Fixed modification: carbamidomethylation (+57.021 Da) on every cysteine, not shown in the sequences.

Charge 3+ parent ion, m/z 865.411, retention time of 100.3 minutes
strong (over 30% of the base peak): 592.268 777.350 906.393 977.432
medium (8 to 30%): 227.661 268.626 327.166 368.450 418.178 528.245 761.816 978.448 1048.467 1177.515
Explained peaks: 777.350 y8; 906.393 y9; 592.268 y6; 977.432 y10; 1048.467 y11; 1177.515 y12; 978.448 b10; 418.178 b4
Proposed peptide: GTCVLFGDGAGAVVLEAAEGQGSSADR, probability 90%
Matched intensity: 78%; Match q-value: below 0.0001; Source protein: Beta-ketoacyl-[acyl-carrier-protein] synthase III (fabH, A1B364); Location: 153-179; Precursor neutral mass: 2593.211 Da; Order not shown by the fragments: G1-V4, L5-A10, G11-L15, G20-Q21, G22-R27

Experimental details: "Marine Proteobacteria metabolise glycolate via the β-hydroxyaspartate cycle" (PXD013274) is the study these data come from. The sample analysed here came from Paracoccus denitrificans PD1222. Sample conditions: strain: PD1222; material: cells; time: mid-exponential phase; extract: SDS lysate, tryptic peptides (SP3). The peptides result from digestion with trypsin. Acquired on Q Exactive.